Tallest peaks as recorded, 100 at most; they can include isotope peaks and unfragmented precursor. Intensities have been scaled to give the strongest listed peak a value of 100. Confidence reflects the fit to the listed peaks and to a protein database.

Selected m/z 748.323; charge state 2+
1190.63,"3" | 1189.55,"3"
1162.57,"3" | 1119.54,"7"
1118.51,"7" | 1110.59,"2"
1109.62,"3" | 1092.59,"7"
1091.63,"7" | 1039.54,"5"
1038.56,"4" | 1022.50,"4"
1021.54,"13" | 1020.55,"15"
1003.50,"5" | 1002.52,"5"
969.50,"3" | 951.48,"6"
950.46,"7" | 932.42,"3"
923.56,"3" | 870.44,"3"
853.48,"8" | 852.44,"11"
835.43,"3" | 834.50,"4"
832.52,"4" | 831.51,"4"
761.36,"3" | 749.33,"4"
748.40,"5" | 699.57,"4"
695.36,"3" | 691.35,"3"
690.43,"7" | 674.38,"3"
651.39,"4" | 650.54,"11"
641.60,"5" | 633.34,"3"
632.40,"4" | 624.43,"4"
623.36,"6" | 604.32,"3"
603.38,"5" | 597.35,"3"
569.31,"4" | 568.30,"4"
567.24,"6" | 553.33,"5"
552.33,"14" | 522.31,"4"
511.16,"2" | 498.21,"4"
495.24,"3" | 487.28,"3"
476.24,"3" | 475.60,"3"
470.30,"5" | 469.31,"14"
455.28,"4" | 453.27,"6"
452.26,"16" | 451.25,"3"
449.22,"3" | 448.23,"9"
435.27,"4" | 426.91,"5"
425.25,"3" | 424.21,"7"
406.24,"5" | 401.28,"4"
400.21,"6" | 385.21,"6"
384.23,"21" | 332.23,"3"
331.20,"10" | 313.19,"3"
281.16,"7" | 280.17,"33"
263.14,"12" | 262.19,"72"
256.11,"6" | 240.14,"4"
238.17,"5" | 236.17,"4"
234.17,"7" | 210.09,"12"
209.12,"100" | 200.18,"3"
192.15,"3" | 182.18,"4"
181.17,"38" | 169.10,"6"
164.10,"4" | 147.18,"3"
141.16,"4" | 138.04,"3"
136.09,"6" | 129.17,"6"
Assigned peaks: 147.18 (y1 +K); 234.17 (y2 +S); 331.20 (y3 +P); 498.21 (y4 +S(ph)); 209.12 (b2 +HA); 280.17 (b3 +A); 448.23 (b5 +PA); 632.40 (b7 +PS); 831.51 (b9 +AK); 129.17 (y1-H2O); 313.19 (y3-H2O); 400.21 (y4-H3PO4); 567.24 (y5-H3PO4); 695.36 (y6-H3PO4); 950.46 (y9-H3PO4); 1118.51 (y11-H3PO4); 1189.55 (y12-H3PO4); 262.19 (b3-H2O); 181.17 (a2); 449.22 (b5 13C)
Assignment: HAAPAPSAKS(ph)S(ph)PSK
Confidence: fairly confident, 90%
Other candidates: HAAPAPS(ph)AKSS(ph)PSK (doubtful, 5%)
Mods: phosphorylation on S10 and phosphorylation on S11 | Molecular formula: C57H96N18O25P2 | Monoisotopic mass: 1494.6269 Da | Intensity explained: 43% | Protein's organism: Mus musculus

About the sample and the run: This one is from Mus musculus. MS used: Orbitrap Fusion Lumos. Expect fragment mass errors of up to 0.5 m/z.